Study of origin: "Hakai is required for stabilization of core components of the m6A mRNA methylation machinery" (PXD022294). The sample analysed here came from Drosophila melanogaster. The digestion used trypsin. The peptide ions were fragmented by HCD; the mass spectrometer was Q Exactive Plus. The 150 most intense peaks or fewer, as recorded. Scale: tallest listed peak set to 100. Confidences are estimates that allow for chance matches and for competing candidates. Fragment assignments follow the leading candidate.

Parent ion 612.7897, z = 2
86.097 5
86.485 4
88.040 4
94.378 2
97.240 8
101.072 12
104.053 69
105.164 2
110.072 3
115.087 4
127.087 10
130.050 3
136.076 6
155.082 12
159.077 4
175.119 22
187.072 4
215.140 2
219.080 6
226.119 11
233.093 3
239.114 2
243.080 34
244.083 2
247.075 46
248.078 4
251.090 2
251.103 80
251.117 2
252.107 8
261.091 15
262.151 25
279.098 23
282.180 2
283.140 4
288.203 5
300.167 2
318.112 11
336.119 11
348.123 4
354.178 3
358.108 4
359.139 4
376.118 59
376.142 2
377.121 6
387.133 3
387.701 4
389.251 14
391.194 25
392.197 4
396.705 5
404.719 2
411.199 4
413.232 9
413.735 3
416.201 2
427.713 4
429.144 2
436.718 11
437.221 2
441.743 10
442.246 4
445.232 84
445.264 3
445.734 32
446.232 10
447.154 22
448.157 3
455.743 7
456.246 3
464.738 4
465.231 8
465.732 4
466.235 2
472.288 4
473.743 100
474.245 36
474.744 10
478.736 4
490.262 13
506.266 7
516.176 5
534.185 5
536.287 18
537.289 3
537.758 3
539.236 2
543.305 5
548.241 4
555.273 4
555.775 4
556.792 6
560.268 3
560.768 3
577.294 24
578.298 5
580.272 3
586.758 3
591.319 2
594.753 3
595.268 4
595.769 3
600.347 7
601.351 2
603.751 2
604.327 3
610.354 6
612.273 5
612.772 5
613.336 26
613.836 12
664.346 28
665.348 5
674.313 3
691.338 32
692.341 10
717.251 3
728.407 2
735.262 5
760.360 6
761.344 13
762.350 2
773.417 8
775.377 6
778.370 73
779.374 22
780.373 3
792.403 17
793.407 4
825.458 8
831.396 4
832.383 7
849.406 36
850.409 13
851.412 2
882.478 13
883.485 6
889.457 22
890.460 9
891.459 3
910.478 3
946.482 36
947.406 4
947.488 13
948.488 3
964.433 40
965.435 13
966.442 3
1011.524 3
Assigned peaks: 86.097 is imm L/I; 88.040 is a1; 101.072 is imm Q; 104.053 is imm M; 127.087 is int GP-28; 136.076 is imm Y; 155.082 is int GP; 175.119 is y1; 215.140 is int TL; 226.119 is int PQ; 251.103 is a2; 252.107 is a2 iso1; 261.091 is b2-18; 279.098 is b2; 283.140 is int GPQ; 288.203 is y2; 318.112 is b3-18; 336.119 is b3; 354.178 is int PQQ; 387.701 is y6-18(2+); 389.251 is y3; 396.705 is y6(2+); 411.199 is int GPQQ; 413.232 is y7-64(2+); 413.735 is y7-64(2+) iso1; 436.718 is y7-17(2+); 437.221 is y7-17(2+) iso1; 441.743 is y8-64(2+); 442.246 is y8-64(2+) iso1; 445.232 is y7(2+); 445.734 is y7(2+) iso1; 446.232 is y7(2+) iso2; 464.738 is y8-18(2+); 465.231 is y8-17(2+); 465.732 is y8-17(2+) iso1; 466.235 is y8-17(2+) iso2; 472.288 is y4-64; 473.743 is y8(2+); 474.245 is y8(2+) iso1; 474.744 is y8(2+) iso2; 536.287 is y4; 537.289 is y4 iso1; 555.273 is y9(2+); 555.775 is y9(2+) iso1; 600.347 is y5-64; 601.351 is y5-64 iso1; 664.346 is y5; 665.348 is y5 iso1; 728.407 is y6-64; 775.377 is y6-17; 792.403 is y6; 793.407 is y6 iso1; 825.458 is y7-64; 882.478 is y8-64; 883.485 is y8-64 iso1; 889.457 is y7; 890.460 is y7 iso1; 891.459 is y7 iso2; 946.482 is y8; 947.488 is y8 iso1; 948.488 is y8 iso2
Best candidate: DYGPQQM(ox)TLR (very strong, 99%)
PTMs: oxidation on M7
Elemental formula: C51H81N15O18S
Intensity explained: 53%
Residues whose order the peaks leave open: none